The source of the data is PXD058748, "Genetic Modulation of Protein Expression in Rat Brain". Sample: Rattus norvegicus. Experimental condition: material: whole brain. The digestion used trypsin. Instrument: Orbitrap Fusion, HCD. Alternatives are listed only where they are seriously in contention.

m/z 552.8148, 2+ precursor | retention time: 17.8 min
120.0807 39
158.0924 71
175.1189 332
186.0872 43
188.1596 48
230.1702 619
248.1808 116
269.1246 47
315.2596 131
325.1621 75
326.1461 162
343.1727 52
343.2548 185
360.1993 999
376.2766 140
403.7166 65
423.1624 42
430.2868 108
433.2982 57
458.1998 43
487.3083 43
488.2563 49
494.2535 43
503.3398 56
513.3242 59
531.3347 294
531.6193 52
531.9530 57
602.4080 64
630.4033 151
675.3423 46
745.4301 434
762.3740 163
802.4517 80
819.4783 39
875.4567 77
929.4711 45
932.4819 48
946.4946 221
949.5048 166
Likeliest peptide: [TMT6plex]-LSTVDGQR
Reliability: 99%
Mass error: +1.1 ppm; Backbone bonds with an ion: 7 of 7; Protein's organism: Rattus norvegicus
Explained peaks:
120.0807 39 ?
158.0924 71 y_1-NH3
175.1189 332 y_1
186.0872 43 int GQ
188.1596 48 ?
230.1702 619 cleaved tag
248.1808 116 ?
269.1246 47 ?
315.2596 131 a_1
325.1621 75 ?
326.1461 162 ?
343.1727 52 y_3-NH3
343.2548 185 b_1
360.1993 999 y_3
376.2766 140 ?
403.7166 65 ?
423.1624 42 ?
430.2868 108 b_2
433.2982 57 ?
458.1998 43 y_4-NH3
487.3083 43 ?
488.2563 49 ?
494.2535 43 ?
503.3398 56 a_3
513.3242 59 b_3-H2O
531.3347 294 b_3
531.6193 52 ?
531.9530 57 ?
602.4080 64 a_4
630.4033 151 b_4
675.3423 46 y_6
745.4301 434 b_5
762.3740 163 y_7
802.4517 80 b_6
819.4783 39 ?
875.4567 77 ?
929.4711 45 ?
932.4819 48 ?
946.4946 221 ?
949.5048 166 ?